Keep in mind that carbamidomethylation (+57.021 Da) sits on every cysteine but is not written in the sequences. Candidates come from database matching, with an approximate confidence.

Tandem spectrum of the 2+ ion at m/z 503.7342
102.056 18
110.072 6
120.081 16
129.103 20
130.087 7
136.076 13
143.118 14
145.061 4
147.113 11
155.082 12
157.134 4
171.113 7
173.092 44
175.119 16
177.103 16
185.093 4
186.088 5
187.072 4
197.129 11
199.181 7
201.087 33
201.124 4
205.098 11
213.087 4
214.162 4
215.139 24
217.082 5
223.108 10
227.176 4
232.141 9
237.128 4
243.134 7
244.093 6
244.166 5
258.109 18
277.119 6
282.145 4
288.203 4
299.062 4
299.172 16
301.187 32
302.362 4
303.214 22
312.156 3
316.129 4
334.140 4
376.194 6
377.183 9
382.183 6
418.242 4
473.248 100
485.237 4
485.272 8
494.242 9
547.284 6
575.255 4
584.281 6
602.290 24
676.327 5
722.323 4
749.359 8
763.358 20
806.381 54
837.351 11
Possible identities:
#1 AEGFEPGSGR 99%
Formula: C42H63N13O16
Calculated monoisotopic mass: 1005.4516 Da
Bond coverage: 7 of 9
Observed mass: 1005.454 Da
Specificity: one end was not made by the enzyme
Order not shown by the fragments: A1-E2, G7-S8
Matched peaks:
- 175.119: y1
- 232.141: y2
- 376.194: y4
- 473.248: y5
- 237.128: y5++
- 602.290: y6
- 749.359: y7
- 806.381: y8
- 201.087: b2
- 258.109: b3
- 584.281: y6-H2O
- 173.092: a2
- 145.061: int(GS)
- 155.082: int(PG)
- 177.103: int(GF-CO)
- 187.072: int(EG)
- 205.098: int(GF)
- 277.119: int(FE)
- 316.129: int(EGF-H2O)
- 334.140: int(EGF)
- 102.056: imm. E
- 120.081: imm. F

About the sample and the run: In terms of species, the sample is from Legionella pneumophila. The digest was prepared with trypsin. Acquisition: HCD on Q Exactive.